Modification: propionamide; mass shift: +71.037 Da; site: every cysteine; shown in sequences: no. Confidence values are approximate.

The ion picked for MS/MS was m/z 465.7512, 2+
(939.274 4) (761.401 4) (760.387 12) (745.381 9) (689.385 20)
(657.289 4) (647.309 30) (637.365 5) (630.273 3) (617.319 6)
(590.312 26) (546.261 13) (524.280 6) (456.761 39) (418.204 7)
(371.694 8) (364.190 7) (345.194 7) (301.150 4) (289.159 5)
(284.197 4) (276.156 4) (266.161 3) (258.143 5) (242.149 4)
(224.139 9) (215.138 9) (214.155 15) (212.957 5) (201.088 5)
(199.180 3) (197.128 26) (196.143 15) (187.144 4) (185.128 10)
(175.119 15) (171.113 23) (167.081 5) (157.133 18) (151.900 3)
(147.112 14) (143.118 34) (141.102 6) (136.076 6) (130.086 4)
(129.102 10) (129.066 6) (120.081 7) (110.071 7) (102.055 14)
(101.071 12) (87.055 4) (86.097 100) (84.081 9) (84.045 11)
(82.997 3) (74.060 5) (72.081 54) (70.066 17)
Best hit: GLLTQENR, probability 0.90
Chemical formula: C38H67N13O14
Precursor error: -5.6 ppm
Matched intensity: 41%
Cleavages seen: 6 of 7
Protein: Glycogen debranching enzyme (AGL, A0AAA9SJD1)
Species: Bos taurus
What each peak is: 175.119 is y1, 289.159 is y2, 418.204 is y3, 546.261 is y4, 647.309 is y5, 760.387 is y6, 171.113 is b2, 284.197 is b3, 371.694 is y6-H2O^2, 143.118 is a2, 74.060 is imm T, 84.045 is imm E-H2O, 86.097 is imm L/I, 87.055 is imm N, 101.071 is imm Q, 102.055 is imm E

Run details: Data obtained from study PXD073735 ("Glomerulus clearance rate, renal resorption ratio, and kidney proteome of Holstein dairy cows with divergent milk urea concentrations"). The sample comes from Bos taurus. Sample conditions: strain: German Holstein; material: kidney cortex and medulla; medium: total mixed ration, 15% crude protein. Cleaved with trypsin. Note that the instrument was Q Exactive HF.